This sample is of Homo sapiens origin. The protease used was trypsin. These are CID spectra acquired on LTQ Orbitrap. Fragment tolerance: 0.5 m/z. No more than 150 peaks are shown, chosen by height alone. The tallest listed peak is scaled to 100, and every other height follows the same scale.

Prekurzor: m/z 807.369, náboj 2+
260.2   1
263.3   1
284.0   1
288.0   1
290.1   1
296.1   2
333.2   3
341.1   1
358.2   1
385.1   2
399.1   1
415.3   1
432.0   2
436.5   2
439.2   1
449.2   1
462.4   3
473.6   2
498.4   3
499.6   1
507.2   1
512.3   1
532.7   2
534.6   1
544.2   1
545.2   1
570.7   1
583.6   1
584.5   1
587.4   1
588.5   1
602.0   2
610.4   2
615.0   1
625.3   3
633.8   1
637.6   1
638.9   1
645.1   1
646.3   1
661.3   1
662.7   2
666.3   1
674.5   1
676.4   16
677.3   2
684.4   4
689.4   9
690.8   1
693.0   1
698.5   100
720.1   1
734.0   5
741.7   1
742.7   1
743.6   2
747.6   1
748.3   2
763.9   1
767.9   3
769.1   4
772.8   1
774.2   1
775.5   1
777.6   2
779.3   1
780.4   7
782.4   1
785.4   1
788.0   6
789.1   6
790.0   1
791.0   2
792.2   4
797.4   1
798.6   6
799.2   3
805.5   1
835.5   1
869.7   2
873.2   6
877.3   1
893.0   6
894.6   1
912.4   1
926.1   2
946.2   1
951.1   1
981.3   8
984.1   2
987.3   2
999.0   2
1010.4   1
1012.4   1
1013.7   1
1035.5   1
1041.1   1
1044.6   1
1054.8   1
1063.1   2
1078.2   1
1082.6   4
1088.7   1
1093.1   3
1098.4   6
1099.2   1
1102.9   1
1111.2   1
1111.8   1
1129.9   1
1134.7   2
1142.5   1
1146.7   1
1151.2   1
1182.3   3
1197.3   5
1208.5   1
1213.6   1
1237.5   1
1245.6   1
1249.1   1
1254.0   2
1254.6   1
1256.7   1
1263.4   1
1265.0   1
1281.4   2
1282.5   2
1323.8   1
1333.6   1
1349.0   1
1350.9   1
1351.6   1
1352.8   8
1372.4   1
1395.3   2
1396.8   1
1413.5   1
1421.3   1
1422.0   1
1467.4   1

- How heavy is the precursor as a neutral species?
  Mass (neutral) 1612.723 Da, computed as (m/z − 1.00728) × 2.

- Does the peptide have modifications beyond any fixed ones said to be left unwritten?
  Yes - oxidation on M9.

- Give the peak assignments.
  y12++ (698.5), y12-H2O++ (689.4), y8 (981.3), y13++ (734.0), y10 (1197.3), b11 (1182.3), y2 (333.2), y3 (432.0)

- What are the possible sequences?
  FAPTDTSDM(ox)EAVWK (99%)

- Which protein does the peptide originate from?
  Vesicle-associated membrane protein-associated protein B/C (VAPB, O95292), residues 94 to 107.

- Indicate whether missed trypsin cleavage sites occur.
  No, none.

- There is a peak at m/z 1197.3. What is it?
  Ion y10 is the peak at m/z 1197.3: the last 10 residues (DTSDMEAVWK), charge 1+.